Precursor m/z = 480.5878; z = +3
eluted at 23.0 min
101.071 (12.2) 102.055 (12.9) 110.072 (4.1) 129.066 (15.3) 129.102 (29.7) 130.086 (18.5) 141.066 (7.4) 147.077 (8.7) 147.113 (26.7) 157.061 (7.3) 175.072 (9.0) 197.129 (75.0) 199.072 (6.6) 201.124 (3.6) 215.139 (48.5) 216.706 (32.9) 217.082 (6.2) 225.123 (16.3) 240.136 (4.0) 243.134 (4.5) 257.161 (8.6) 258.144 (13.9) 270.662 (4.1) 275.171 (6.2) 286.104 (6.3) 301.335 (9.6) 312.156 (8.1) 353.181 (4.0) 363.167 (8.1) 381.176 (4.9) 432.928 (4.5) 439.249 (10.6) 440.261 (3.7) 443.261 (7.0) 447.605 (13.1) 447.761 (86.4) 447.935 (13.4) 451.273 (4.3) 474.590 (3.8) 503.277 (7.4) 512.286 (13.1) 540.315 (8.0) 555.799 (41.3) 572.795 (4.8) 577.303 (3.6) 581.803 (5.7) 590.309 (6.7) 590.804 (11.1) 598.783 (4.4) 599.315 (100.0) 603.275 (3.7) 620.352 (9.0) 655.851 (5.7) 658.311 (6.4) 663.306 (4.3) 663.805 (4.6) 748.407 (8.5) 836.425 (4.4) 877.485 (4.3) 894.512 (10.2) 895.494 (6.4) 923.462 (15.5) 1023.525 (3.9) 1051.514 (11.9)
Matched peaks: {"y_1 +K": 147.113, "y_2 +Q": 275.171, "y_4 +PA": 443.261, "y_5 +P": 540.315, "y_5 2+": 270.662, "y_8 +PRT": 894.512, "y_8 2+": 447.761, "y_9 2+ +E": 512.286, "y_10 2+ +S": 555.799, "y_11 2+ +S": 599.315, "y_12 2+ +L": 655.851, "b_2 +EL": 243.134, "y_1-H2O": 129.102, "y_1-NH3": 130.086, "y_2-H2O": 257.161, "y_2-NH3": 258.144, "y_8-NH3": 877.485, "y_8-NH3 2+": 439.249, "y_9-H2O 2+": 503.277, "y_11-H2O 2+": 590.309, "y_11-NH3 2+": 590.804, "b_2-H2O": 225.123, "b_3-H2O": 312.156, "a_1": 102.055, "a_2": 215.139, "int. SS-CO": 147.077, "int. SS-H2O": 157.061, "int. SS": 175.072, "int. SE-H2O": 199.072, "int. LS": 201.124, "int. SE": 217.082, "int. PRTPPA": 620.352, "imm. Q": 101.071}
Candidate: ELSSEPRTPPAQK
Match probability: 0.99
Modified residues: none
Calculated monoisotopic mass: 1438.7416 Da
Mass error: -0.0 ppm
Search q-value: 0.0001
Measured neutral mass: 1438.742 Da
Order not shown by the fragments: P6-T8, P10-A11

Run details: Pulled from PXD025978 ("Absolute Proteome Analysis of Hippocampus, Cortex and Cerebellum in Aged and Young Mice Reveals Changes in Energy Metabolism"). The sample comes from Mus musculus. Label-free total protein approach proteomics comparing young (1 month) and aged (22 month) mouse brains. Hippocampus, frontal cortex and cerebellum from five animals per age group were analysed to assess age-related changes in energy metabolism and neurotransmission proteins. Sample conditions: strain: C57BL/10J; extract: SDS lysate, MED FASP LysC and trypsin digest. Digestion: trypsin. MS instrument: Q Exactive HF | fragmentation: HCD.